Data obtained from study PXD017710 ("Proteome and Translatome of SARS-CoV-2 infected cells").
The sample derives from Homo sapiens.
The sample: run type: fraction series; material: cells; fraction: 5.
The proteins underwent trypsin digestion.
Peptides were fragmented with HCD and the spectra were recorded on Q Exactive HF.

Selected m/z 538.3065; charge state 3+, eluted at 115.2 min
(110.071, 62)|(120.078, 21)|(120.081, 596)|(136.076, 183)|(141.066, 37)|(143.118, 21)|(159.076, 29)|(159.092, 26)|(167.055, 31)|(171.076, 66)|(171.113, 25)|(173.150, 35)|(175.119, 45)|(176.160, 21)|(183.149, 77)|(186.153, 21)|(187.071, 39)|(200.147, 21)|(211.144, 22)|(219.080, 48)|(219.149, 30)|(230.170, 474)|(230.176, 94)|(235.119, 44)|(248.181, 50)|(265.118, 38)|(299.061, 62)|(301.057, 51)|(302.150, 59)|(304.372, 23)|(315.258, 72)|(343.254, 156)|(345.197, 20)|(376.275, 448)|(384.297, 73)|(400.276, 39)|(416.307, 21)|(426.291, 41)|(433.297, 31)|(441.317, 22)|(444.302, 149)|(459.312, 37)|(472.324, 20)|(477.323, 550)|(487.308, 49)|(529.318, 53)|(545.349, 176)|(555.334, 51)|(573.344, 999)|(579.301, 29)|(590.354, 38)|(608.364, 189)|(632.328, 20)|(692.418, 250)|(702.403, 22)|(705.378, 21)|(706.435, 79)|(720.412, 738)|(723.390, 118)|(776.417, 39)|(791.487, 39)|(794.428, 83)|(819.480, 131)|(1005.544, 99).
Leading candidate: (+229.16)-LTEFVADMTK(+229.16) [firm]
Formula: C67[13C]8H123N13[15N]2O21S; Calculated mass: 1611.8948 Da; Cleavages seen: 9 of 9; Protein match: Nucleosome-remodeling factor subunit BPTF (BPTF, Q12830); Protein positions: 2989-2998; Protein's organism: Homo sapiens; Neutral mass: 1611.898 Da
Assignments:
120.081: immonium F
143.118: internal VA-CO
159.076: internal AD-CO
171.113: internal VA
187.071: internal AD
230.170: cleaved tag
315.258: a1
343.254: b1
376.275: y1
416.307: a2
426.291: b2-H2O
444.302: b2
459.312: y2-H2O
477.323: y2
545.349: a3
555.334: b3-H2O
573.344: b3
590.354: y3-H2O
608.364: y3
692.418: a4
702.403: b4-H2O
705.378: y4-H2O
720.412: b4
723.390: y4
776.417: y5-H2O
791.487: a5
794.428: y5
819.480: b5
1005.544: b7